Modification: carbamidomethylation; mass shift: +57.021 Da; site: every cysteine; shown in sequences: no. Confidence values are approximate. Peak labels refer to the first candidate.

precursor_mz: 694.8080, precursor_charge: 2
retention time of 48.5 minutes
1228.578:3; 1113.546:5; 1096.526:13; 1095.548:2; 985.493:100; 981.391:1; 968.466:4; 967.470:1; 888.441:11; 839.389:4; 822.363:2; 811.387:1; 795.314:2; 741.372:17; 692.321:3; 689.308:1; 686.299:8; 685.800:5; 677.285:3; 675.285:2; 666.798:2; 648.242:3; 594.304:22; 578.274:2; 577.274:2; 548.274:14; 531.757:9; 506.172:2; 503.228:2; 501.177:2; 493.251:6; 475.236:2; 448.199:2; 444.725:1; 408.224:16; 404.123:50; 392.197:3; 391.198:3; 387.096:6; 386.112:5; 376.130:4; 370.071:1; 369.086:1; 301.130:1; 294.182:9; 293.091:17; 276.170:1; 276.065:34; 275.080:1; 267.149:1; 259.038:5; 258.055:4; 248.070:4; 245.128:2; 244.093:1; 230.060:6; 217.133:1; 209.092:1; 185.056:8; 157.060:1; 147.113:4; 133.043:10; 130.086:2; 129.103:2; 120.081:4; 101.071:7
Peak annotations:
- 147.113: y1 +K
- 294.182: y2 +F
- 408.224: y3 +N
- 594.304: y4 +W
- 741.372: y5 +F
- 888.441: y6 +F
- 444.725: y6^2+
- 985.493: y7 +P
- 493.251: y7^2+
- 1113.546: y8 +Q
- 1228.578: y9 +D
- 276.065: b2 +CD
- 404.123: b3 +Q
- 501.177: b4 +P
- 648.242: b5 +F
- 795.314: b6 +F
- 981.391: b7 +W
- 129.103: y1-18
- 130.086: y1-17
- 276.170: y2-18
- 391.198: y3-17
- 577.274: y4-17
- 968.466: y7-17
- 1096.526: y8-17
- 258.055: b2-18
- 386.112: b3-18
- 387.096: b3-17
- 133.043: a1
- 248.070: a2
- 376.130: a3
- 685.800: precursor-18^2+
- 686.299: precursor-17^2+
- 217.133: int(PF-28)
- 244.093: int(DQ)
- 245.128: int(PF)
- 301.130: int(WN)
- 392.197: int(PFF)
- 448.199: int(FWN)
- 578.274: int(PFFW)
- 692.321: int(PFFWN)
- 839.389: int(PFFWNF)
- 101.071: Q immonium
- 120.081: F immonium
Assignment: CDQPFFWNFK
Match confidence: 99%
Molecular formula: C67H85N15O16S
Bond coverage: 9 of 9
Order taken from the database: none

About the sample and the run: Conditions of this sample: run type: standard. Ion dissociation was performed by HCD. Origin: chemical peptide synthesis.